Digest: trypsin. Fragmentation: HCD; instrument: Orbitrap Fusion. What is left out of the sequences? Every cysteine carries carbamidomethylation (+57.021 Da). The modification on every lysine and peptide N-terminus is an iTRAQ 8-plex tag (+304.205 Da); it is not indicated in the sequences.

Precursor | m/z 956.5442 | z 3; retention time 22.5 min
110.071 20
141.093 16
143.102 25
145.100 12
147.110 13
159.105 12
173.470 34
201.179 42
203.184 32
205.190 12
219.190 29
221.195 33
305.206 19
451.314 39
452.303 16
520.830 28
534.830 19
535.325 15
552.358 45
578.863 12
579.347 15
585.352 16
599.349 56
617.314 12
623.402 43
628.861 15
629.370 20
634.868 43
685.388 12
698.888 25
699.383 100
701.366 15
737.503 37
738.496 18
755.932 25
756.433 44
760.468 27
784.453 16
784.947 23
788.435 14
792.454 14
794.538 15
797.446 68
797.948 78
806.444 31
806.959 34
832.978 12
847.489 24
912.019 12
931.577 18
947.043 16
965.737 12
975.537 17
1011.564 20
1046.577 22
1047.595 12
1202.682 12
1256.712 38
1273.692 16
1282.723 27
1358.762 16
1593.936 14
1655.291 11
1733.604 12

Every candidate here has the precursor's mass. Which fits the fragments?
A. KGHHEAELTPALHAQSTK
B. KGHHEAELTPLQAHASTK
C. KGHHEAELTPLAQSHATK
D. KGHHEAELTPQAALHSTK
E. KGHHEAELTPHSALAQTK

KGHHEAELTPLAQSHATK (C).

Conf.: secure
Fragment assignments:
451.314: y1
552.358: y2
623.402: y3
760.468: y4
847.489: y5
975.537: y6
1046.577: y7
1256.712: y9
628.861: y9^2
737.503: b1
794.538: b2
931.577: b3
534.830: b4^2
599.349: b5^2
634.868: b6^2
699.383: b7^2
755.932: b8^2
806.444: b9^2
947.043: b12^2
535.325: y2-17
797.446: b9-18^2
797.948: b9-17^2
110.071: imm. H
756.433: b8^2+i